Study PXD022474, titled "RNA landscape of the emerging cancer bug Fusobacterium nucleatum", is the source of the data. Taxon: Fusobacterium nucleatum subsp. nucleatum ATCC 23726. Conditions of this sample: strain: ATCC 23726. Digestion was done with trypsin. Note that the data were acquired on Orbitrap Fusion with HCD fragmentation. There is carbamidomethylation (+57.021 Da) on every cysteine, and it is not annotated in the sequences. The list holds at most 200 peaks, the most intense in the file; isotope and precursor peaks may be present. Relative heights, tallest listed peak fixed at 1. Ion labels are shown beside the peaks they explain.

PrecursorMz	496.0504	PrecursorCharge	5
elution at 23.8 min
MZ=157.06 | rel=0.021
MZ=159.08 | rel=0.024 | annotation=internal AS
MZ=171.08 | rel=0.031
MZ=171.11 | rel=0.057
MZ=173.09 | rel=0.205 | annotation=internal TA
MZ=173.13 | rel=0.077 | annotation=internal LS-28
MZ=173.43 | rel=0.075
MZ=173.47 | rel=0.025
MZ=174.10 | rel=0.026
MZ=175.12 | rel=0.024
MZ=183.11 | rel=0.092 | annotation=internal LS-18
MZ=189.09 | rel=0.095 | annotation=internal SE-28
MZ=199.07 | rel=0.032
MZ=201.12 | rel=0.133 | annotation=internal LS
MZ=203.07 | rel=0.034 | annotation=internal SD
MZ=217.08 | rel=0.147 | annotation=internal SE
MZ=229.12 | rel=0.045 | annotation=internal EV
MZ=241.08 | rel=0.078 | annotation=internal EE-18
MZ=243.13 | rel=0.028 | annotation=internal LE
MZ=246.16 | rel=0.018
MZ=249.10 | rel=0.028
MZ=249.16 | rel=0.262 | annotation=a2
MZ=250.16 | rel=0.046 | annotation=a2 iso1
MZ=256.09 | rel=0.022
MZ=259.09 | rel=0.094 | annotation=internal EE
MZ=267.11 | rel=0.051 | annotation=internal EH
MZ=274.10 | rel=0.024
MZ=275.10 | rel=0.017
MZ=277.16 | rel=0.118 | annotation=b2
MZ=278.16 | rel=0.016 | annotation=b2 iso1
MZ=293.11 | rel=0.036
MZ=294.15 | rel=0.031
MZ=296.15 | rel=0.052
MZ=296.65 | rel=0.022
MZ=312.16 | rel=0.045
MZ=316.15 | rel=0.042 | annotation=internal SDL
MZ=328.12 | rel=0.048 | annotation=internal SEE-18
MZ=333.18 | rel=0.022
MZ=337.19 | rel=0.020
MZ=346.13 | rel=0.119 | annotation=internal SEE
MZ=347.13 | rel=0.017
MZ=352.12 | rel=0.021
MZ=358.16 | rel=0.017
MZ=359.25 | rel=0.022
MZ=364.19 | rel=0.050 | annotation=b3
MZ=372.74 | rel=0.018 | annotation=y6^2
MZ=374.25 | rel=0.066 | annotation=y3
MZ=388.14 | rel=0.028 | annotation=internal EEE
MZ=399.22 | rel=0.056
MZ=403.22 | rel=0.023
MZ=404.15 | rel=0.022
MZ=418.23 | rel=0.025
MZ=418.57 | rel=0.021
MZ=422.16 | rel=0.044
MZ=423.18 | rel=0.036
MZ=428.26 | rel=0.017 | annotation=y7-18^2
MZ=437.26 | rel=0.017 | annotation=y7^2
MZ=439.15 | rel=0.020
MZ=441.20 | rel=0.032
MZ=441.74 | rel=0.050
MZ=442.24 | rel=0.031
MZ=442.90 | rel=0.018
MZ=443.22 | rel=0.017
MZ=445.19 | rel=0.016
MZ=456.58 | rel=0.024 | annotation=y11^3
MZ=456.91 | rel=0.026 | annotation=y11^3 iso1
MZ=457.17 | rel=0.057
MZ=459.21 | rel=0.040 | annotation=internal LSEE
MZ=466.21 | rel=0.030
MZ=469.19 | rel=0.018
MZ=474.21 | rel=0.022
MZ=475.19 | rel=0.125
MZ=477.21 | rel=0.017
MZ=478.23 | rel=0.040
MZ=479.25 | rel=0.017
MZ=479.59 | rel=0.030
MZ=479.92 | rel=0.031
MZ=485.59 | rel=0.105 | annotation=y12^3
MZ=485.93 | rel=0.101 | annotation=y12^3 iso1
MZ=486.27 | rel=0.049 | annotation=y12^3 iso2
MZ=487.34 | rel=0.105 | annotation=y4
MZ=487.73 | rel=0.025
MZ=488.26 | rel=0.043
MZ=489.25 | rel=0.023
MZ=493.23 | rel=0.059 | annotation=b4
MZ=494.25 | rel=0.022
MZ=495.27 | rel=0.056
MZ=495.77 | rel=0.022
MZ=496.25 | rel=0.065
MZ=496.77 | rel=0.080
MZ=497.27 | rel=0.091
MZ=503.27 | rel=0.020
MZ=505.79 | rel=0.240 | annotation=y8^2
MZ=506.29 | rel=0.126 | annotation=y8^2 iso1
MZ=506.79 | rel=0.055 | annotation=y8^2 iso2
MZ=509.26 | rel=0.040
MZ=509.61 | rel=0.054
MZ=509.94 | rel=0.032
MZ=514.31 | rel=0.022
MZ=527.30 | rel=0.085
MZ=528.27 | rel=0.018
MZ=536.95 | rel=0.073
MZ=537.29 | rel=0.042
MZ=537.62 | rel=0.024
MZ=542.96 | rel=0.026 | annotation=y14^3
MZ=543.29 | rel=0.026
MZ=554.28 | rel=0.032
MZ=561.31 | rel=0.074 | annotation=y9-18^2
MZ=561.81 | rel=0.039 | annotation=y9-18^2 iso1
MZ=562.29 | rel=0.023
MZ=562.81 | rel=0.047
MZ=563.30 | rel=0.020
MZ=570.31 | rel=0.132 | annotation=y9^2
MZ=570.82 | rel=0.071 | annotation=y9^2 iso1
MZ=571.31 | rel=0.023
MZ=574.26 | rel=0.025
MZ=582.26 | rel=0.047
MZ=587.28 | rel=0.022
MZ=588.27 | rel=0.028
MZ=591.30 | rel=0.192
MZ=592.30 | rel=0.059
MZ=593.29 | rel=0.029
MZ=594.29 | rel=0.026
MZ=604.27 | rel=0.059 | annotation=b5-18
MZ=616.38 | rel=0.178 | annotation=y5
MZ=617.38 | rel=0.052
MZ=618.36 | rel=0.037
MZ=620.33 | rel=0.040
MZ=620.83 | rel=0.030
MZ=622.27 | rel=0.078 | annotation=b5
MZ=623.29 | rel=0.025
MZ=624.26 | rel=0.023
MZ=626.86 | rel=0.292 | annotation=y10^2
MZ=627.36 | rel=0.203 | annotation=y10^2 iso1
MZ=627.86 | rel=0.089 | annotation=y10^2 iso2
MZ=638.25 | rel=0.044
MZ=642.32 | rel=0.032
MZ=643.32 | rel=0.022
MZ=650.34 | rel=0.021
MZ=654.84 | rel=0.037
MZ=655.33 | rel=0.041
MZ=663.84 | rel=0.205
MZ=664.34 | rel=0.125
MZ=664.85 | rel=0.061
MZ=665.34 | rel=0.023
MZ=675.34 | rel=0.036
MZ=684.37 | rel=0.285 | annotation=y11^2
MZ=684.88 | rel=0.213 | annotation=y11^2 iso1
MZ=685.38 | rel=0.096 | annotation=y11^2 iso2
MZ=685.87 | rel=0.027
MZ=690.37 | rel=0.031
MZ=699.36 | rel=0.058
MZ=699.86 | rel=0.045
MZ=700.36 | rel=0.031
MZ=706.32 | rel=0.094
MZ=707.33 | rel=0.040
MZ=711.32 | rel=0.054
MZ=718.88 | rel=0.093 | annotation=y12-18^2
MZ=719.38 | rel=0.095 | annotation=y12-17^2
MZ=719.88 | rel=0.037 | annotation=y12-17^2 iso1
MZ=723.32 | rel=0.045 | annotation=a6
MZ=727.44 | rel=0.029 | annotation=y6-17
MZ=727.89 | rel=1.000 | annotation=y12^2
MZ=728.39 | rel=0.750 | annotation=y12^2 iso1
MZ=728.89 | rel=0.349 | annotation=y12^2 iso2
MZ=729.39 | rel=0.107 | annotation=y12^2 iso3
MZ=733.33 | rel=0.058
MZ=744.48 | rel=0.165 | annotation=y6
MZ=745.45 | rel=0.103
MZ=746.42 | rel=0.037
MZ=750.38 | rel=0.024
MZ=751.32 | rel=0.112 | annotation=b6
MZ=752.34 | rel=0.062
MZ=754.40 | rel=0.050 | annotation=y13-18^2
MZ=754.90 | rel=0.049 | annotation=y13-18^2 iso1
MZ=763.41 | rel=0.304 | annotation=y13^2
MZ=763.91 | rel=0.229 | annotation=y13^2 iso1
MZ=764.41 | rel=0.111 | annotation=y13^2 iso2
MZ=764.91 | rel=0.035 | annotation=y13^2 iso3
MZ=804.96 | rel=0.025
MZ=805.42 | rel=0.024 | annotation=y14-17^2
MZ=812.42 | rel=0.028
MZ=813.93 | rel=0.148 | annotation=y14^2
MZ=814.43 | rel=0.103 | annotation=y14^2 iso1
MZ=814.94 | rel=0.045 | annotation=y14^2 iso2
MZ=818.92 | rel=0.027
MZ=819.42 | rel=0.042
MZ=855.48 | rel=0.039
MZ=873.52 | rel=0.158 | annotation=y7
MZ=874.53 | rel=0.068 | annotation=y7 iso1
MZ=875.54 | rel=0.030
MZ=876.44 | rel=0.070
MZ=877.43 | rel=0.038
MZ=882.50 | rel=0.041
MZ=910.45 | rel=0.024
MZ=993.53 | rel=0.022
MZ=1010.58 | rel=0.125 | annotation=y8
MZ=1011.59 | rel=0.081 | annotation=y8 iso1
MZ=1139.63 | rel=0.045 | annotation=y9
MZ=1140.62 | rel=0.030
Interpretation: YLSEEEVTASDLEHEKEIARK (confident)
Precursor mass error: +1.1 ppm
Cleavages seen: 17 of 20
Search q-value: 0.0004
Protein match: Elongation factor Ts (tsf, Q8R600)
Position in protein: 196-216
Species: Fusobacterium nucleatum